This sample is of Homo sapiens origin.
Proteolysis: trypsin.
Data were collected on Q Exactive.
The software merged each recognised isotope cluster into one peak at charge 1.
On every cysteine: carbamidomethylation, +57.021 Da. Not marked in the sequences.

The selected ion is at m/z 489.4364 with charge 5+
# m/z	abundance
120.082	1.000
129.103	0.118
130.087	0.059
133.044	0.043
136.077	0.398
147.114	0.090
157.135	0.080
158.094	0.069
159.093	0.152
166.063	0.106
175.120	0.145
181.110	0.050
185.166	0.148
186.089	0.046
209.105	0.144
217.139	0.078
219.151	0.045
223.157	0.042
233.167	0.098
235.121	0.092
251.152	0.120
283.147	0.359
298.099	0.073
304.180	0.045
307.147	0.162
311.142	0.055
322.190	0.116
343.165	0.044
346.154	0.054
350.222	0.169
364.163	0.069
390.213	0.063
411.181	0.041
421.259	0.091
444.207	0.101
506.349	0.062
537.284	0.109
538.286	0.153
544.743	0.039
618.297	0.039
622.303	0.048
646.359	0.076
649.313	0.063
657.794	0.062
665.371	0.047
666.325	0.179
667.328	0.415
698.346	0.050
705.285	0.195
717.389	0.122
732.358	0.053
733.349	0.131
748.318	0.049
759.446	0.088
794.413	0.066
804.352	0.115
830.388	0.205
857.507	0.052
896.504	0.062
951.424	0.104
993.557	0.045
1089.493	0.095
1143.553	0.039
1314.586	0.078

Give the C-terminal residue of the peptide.
K, that is, lysine.

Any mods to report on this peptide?
None to report.

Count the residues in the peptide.
Number of residues: 20.

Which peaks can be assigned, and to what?
147.114 is y1 | 307.147 is y2 | 444.207 is y3 | 705.285 is y5 | 804.352 is y6 | 951.424 is y7 | 544.743 is y8++ | 1314.586 is y10 | 657.794 is y10++ | 350.222 is b3 | 421.259 is b4 | 667.328 is b17+++ | 129.103 is y1-H2O | 130.087 is y1-NH3 | 185.166 is a2 | 158.094 is int. GQ-CO | 181.110 is int. HA-CO | 186.089 is int. GQ | 209.105 is int. HA | 223.157 is int. IH-CO | 235.121 is int. HP | 251.152 is int. IH | 298.099 is int. HC | 322.190 is int. IHA | 346.154 is int. HPE-H2O | 364.163 is int. HPE | 411.181 is int. SWH | 120.082 is imm(F) | 133.044 is imm(C(cam)) | 159.093 is imm(W)

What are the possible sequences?
- VIHALGQSWHPEHFVCTHCK (prob. 0.99)

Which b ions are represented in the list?
b3, b4 and b17.

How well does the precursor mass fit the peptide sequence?
The calculated value is m/z 489.4368, and the resulting error is -0.7 ppm.